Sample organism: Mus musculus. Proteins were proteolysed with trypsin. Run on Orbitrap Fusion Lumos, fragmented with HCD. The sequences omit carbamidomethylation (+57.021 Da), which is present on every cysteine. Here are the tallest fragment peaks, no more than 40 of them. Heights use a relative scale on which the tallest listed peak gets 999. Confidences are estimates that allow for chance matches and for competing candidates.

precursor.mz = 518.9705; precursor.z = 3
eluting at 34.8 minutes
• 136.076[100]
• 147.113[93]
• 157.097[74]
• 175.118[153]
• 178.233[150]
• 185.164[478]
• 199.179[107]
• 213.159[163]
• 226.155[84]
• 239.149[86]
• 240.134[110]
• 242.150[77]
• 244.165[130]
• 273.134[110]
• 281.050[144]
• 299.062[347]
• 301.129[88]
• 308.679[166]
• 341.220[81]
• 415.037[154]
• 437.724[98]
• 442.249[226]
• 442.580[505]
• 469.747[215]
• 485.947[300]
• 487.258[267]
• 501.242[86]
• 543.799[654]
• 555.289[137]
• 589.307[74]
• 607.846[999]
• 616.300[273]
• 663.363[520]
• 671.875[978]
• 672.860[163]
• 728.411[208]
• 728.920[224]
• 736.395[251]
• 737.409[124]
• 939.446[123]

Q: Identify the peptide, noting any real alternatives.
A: VLQKLVEEDRIGR
Posterior probability: 0.99
Not ruled out: -

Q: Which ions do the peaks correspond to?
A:
175.118 y1+
185.164 a2+
213.159 b2+
226.155 b4-H2O++
242.150 LQ internal
308.679 y5++
341.220 b3+
437.724 y7++
485.947 y12+++
487.258 y8++
543.799 y9++
607.846 y10++
663.363 y11-NH3++
671.875 y11++
728.411 y12++
728.920 y12++ isotope